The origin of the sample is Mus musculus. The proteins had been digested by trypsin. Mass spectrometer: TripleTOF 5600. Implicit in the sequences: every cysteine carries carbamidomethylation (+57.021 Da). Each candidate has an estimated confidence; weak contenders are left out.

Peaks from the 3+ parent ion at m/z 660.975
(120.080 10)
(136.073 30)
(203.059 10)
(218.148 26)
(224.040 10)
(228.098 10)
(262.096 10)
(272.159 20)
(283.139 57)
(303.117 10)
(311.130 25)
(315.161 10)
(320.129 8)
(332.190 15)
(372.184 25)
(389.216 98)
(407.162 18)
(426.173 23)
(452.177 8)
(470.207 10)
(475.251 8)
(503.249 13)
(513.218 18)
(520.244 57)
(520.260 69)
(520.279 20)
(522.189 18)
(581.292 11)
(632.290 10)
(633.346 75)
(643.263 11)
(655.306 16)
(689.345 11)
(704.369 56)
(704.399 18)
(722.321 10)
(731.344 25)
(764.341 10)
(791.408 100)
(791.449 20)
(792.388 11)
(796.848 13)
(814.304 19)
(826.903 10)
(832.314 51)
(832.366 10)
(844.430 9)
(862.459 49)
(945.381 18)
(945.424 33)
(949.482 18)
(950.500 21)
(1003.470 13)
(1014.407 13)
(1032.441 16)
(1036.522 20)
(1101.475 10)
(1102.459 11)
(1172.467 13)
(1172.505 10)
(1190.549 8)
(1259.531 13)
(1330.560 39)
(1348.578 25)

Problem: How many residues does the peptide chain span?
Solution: Length: 19 residues.

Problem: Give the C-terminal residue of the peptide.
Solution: Lysine [K].

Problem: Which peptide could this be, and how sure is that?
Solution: YFDSFGDLSSASAIMGNAK, probability 99%

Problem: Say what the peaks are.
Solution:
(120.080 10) [imm. F]
(136.073 30) [imm. Y]
(203.059 10) [unknown]
(218.148 26) [y2]
(224.040 10) [unknown]
(228.098 10) [unknown]
(262.096 10) [unknown]
(272.159 20) [unknown]
(283.139 57) [a2]
(303.117 10) [unknown]
(311.130 25) [unknown]
(315.161 10) [y3-NH3]
(320.129 8) [int(FGD)]
(332.190 15) [y3]
(372.184 25) [y4-NH3]
(389.216 98) [y4]
(407.162 18) [int(DSFG)]
(426.173 23) [b3]
(452.177 8) [unknown]
(470.207 10) [unknown]
(475.251 8) [y10^2+]
(503.249 13) [unknown]
(513.218 18) [unknown]
(520.244 57) [unknown]
(520.260 69) [y5]
(520.279 20) [unknown]
(522.189 18) [unknown]
(581.292 11) [unknown]
(632.290 10) [unknown]
(633.346 75) [y6]
(643.263 11) [unknown]
(655.306 16) [precursor-NH3^3+]
(689.345 11) [unknown]
(704.369 56) [y7]
(704.399 18) [unknown]
(722.321 10) [unknown]
(731.344 25) [unknown]
(764.341 10) [unknown]
(791.408 100) [y8]
(791.449 20) [unknown]
(792.388 11) [unknown]
(796.848 13) [unknown]
(814.304 19) [b7-H2O]
(826.903 10) [y17-H2O^2+]
(832.314 51) [b7]
(832.366 10) [unknown]
(844.430 9) [y9-H2O]
(862.459 49) [y9]
(945.381 18) [b8]
(945.424 33) [unknown]
(949.482 18) [y10]
(950.500 21) [unknown]
(1003.470 13) [unknown]
(1014.407 13) [b9-H2O]
(1032.441 16) [b9]
(1036.522 20) [y11]
(1101.475 10) [b10-H2O]
(1102.459 11) [unknown]
(1172.467 13) [unknown]
(1172.505 10) [b11-H2O]
(1190.549 8) [unknown]
(1259.531 13) [b12-H2O]
(1330.560 39) [b13-H2O]
(1348.578 25) [b13]

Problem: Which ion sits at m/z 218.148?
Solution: m/z: 218.148 | Ion: y2 | Description: the last 2 residues (AK), charge 1+

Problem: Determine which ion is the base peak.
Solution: m/z 791.408 is labelled y8, which refers to the last 8 residues (SAIMGNAK), charge 1+.

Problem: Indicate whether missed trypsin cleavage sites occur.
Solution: Zero.